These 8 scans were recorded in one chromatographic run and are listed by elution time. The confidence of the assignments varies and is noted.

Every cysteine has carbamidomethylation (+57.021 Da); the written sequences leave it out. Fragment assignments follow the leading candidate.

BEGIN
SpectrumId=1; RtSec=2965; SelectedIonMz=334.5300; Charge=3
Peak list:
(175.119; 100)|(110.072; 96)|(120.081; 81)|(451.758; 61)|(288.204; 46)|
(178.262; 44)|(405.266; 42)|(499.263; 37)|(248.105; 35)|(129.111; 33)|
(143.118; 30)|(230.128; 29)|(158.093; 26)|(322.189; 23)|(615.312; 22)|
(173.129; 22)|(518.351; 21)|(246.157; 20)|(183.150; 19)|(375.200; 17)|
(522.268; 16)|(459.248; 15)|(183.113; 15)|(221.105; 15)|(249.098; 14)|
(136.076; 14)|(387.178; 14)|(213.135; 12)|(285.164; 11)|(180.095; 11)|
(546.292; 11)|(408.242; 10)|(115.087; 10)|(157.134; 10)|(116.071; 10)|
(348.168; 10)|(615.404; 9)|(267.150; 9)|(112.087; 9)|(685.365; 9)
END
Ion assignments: 175.119 is y1 +R, 288.204 is y2 +I, 546.292 is y4 +EE, 408.242 is y6++ +LR, 451.758 is y7++ +S, 158.093 is y1-NH3, 685.365 is y5-NH3, 112.087 is imm. R-NH3
Candidate sequences: {"VSLREEIR": 0.99}
Formula: C42H76N14O14; Calculated monoisotopic mass: 1000.5665 Da; Species: Rhizobium etli; Precursor neutral mass: 1000.568 Da

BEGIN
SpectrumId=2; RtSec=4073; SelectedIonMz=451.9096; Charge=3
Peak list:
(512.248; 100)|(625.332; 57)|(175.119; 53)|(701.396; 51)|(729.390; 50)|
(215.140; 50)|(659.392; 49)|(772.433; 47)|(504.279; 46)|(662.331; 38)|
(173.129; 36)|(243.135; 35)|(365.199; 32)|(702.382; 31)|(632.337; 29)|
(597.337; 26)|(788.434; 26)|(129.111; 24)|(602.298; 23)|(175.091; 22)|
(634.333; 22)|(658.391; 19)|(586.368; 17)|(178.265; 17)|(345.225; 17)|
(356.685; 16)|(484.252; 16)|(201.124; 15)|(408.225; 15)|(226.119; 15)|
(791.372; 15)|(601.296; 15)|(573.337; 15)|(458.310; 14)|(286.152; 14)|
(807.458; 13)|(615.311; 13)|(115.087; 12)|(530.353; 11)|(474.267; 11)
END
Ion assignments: 175.119 is y1 +R, 504.279 is y4 +SLE, 632.337 is y5 +Q, 729.390 is y6 +P, 365.199 is y6++, 286.152 is b2 +RE, 512.248 is b4 +PE, 625.332 is b5 +L, 615.311 is y5-NH3, 356.685 is y6-NH3++, 484.252 is a4, 597.337 is a5
Candidate sequences: {"REPELPQSLER": 0.99}
Formula: C57H96N18O20; Calculated monoisotopic mass: 1352.7048 Da; Species: Rhizobium etli; Precursor neutral mass: 1352.707 Da

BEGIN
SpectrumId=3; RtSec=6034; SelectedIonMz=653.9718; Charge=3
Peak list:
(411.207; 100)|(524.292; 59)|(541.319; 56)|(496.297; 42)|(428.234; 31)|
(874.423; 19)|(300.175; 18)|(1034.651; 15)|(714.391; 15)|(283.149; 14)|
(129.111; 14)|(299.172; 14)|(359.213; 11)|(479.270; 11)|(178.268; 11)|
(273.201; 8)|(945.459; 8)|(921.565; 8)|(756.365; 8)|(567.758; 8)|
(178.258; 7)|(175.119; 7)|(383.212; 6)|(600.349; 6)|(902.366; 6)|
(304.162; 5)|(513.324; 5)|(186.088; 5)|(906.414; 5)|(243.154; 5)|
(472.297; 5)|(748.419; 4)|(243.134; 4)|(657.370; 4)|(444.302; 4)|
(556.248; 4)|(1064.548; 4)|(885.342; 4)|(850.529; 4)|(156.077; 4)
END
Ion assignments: 175.119 is y1 +R, 600.349 is y6, 657.370 is y7 +G, 714.391 is y8 +G, 874.423 is y9 +C, 945.459 is y10 +A, 902.366 is b8, 885.342 is b8-NH3
Candidate sequences: {"WAAENDTNLACGGPASAVR": 0.90}
Formula: C81H126N26O29S; Calculated monoisotopic mass: 1958.8905 Da; Species: Rhizobium etli; Precursor neutral mass: 1958.894 Da

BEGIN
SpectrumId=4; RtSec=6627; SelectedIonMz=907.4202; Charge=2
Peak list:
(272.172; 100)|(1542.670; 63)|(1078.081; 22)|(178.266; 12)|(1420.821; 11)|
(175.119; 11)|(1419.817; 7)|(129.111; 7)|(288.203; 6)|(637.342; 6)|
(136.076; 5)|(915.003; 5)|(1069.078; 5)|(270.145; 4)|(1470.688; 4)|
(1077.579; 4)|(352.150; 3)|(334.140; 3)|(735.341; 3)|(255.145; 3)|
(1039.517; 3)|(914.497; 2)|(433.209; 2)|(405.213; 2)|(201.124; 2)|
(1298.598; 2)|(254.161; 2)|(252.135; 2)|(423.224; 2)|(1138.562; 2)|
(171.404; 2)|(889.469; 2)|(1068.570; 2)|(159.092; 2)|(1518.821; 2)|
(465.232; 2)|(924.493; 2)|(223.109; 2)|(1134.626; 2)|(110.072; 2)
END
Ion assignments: 175.119 is y1 +R, 272.172 is y2 +P, 1298.598 is b10, 1542.670 is b12 +ED, 254.161 is y2-H2O, 255.145 is y2-NH3, 136.076 is imm. Y
Candidate sequences: {"YFQIAPCFRDEDPR": 0.60, "another sequence or form": 0.40}
Precursor neutral mass: 1812.826 Da

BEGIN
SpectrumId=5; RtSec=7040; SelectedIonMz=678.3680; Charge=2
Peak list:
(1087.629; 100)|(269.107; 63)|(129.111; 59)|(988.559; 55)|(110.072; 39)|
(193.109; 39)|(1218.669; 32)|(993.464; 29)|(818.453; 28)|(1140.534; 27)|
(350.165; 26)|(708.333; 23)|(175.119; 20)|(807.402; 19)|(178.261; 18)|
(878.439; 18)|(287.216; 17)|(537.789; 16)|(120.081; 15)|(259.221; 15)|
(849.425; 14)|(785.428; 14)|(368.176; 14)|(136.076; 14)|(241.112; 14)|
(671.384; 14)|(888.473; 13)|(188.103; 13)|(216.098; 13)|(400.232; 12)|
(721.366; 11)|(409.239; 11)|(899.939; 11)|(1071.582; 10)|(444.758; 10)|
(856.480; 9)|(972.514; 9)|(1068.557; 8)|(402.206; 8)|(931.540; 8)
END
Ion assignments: 175.119 is y1 +R, 400.232 is y4 +PGA, 671.384 is y7 +TGL, 818.453 is y8 +F, 931.540 is y9 +L, 988.559 is y10 +G, 1087.629 is y11 +V, 1218.669 is y12 +M, 269.107 is b2 +HM, 368.176 is b3 +V, 350.165 is b3-H2O, 241.112 is a2, 110.072 is imm. H, 120.081 is imm. F
Candidate sequences: {"HMVGLFTGLPGAR": 0.99}
Formula: C61H98N18O15S; Calculated monoisotopic mass: 1354.7180 Da; Species: Rhizobium etli; Precursor neutral mass: 1354.721 Da

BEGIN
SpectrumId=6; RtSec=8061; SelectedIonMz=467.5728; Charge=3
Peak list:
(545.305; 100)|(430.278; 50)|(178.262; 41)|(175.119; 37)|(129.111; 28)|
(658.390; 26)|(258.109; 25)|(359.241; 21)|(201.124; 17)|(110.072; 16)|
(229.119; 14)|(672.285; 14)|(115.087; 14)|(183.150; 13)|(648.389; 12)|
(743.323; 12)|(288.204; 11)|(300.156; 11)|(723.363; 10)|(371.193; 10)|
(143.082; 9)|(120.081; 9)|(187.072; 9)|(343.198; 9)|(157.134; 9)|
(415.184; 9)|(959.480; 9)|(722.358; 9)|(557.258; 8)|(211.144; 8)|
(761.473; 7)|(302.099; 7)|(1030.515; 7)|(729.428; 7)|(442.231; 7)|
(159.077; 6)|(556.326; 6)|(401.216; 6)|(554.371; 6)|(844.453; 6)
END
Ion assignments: 175.119 is y1 +R, 288.204 is y2 +I, 359.241 is y3 +A, 430.278 is y4 +A, 545.305 is y5 +D, 658.390 is y6 +L, 729.428 is y7 +A, 844.453 is y8 +D, 959.480 is y9 +D, 1030.515 is y10 +A, 143.082 is b2 +AA, 258.109 is b3 +D, 371.193 is b4 +L, 442.231 is b5 +A, 557.258 is b6 +D, 672.285 is b7 +D, 743.323 is b8 +A, 115.087 is a2, 343.198 is a4, 159.077 is int. AD-CO, 187.072 is int. AD, 201.124 is int. DL-CO, 229.119 is int. DL, 300.156 is int. ADL, 302.099 is int. ADD, 415.184 is int. DLAD
Candidate sequences: {"AADLADDALDAAIR": 0.99}
Formula: C58H97N17O23; Calculated monoisotopic mass: 1399.6943 Da; Species: Rhizobium etli; Precursor neutral mass: 1399.697 Da

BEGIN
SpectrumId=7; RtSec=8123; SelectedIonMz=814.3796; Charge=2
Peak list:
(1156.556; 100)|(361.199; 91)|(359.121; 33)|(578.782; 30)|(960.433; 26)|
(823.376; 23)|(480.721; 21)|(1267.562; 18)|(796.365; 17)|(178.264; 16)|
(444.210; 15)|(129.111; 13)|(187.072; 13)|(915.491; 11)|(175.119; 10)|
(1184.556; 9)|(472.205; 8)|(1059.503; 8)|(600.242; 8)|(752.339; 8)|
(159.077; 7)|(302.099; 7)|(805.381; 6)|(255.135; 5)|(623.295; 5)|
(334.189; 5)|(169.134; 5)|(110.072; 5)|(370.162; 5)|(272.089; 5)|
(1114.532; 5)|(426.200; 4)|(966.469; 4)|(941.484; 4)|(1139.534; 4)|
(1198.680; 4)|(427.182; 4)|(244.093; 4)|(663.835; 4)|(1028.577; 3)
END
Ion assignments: 175.119 is y1 +R, 361.199 is y2 +W, 623.295 is y4 +FD, 752.339 is y5 +E, 823.376 is y6 +A, 960.433 is y7 +H, 480.721 is y7++, 1059.503 is y8 +V, 1156.556 is y9 +P, 578.782 is y9++, 663.835 is y11++ +GL, 187.072 is b2 +DA, 302.099 is b3 +D, 359.121 is b4 +G, 472.205 is b5 +L, 805.381 is b8 +PVH, 1267.562 is b12, 1139.534 is y9-NH3, 159.077 is a2, 444.210 is a5, 244.093 is int. ADG, 334.189 is int. PVH, 110.072 is imm. H
Candidate sequences: {"DADGLPVHAEFDWR": 0.99}
Formula: C73H102N20O23; Calculated monoisotopic mass: 1626.7427 Da; Species: Rhizobium etli; Precursor neutral mass: 1626.745 Da

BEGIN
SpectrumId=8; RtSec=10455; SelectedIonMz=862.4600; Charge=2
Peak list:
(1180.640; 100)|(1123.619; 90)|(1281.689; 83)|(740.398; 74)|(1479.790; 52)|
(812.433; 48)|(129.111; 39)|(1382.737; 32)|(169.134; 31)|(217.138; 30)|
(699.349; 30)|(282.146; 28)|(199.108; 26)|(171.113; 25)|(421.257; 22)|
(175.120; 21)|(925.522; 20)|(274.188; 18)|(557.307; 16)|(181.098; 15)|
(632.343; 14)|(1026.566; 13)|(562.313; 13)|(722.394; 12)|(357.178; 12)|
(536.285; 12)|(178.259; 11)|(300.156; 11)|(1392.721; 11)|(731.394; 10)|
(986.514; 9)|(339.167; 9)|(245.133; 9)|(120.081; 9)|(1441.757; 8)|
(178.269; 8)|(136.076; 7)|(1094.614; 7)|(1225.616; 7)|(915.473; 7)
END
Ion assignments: 175.120 is y1 +R, 421.257 is y3 +VF, 536.285 is y4 +D, 699.349 is y5 +Y, 812.433 is y6 +L, 925.522 is y7 +L, 1026.566 is y8 +T, 1123.619 is y9 +P, 562.313 is y9++, 1180.640 is y10 +G, 1281.689 is y11 +T, 1382.737 is y12 +T, 1479.790 is y13 +P, 740.398 is y13++, 245.133 is b2 +LM, 632.343 is y11-H2O++, 731.394 is y13-H2O++, 217.138 is a2, 171.113 is int. PT-CO, 181.098 is int. PT-H2O, 199.108 is int. PT, 282.146 is int. PTT-H2O, 300.156 is int. PTT, 357.178 is int. PTTG, 120.081 is imm. F, 136.076 is imm. Y
Candidate sequences: {"LMPTTGPTLLYDVFR": 0.99}
Formula: C80H126N18O22S; Calculated monoisotopic mass: 1722.9015 Da; Species: Rhizobium etli; Precursor neutral mass: 1722.905 Da

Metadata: The sample is from Rhizobium etli CFN 42. Cells lysed in urea/CHAPS, reduced, alkylated with IAA, ethanol-precipitated, lysines chemically acetylated, trypsin-digested, SDC removed; nano-LC-MS/MS on Orbitrap, MaxQuant label-free identification. Conditions of this sample: strain: CFN42; material: free-living cells; setting: free-living culture; time: 6 h growth; medium: minimal medium with ammonium chloride and succinate. The sample was digested using trypsin. Spectra from LTQ, fragmentation method HCD.